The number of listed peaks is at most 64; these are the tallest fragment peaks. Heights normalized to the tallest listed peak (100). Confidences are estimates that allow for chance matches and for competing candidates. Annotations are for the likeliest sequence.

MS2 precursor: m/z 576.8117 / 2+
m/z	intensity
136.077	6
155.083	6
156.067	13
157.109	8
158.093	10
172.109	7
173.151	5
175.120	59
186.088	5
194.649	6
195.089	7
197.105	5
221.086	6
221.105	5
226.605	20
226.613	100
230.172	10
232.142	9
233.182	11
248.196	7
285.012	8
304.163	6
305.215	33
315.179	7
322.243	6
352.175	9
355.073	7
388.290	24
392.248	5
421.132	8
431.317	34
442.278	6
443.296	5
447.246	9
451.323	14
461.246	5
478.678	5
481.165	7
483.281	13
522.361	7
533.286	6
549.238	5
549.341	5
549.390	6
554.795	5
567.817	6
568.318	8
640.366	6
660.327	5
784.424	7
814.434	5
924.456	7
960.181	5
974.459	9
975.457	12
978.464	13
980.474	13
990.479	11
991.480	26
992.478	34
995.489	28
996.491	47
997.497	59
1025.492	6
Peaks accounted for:
y1 +R: 175.120
y2 +G: 232.142
y6: 660.327
b1 +(+304.21)-S: 392.248
b3 +TF: 640.366
b5 +SG: 784.424
b6²⁺ +H: 461.246
y1-H2O: 157.109
y1-NH3: 158.093
y3-NH3: 352.175
intact tag: 305.215
Likeliest peptide: (+304.21)-STFSGHGR
ID confidence: 0.90
Monoisotopic mass: 1151.6008 Da
Mass error: +7.0 ppm
Backbone bonds with an ion: 6 of 7
Protein match: Lysosomal alpha-glucosidase (Gaa, P70699)
Residues: 601-608
Order not fixed by the main ion series: S4-G5

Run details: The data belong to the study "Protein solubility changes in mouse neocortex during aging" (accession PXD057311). Organism: Mus musculus. Experimental condition: run type: fraction series; material: neocortex; fraction: basic pH fraction 64. Proteins were cut into peptides with trypsin. Measured on Orbitrap Exploris 480 (HCD).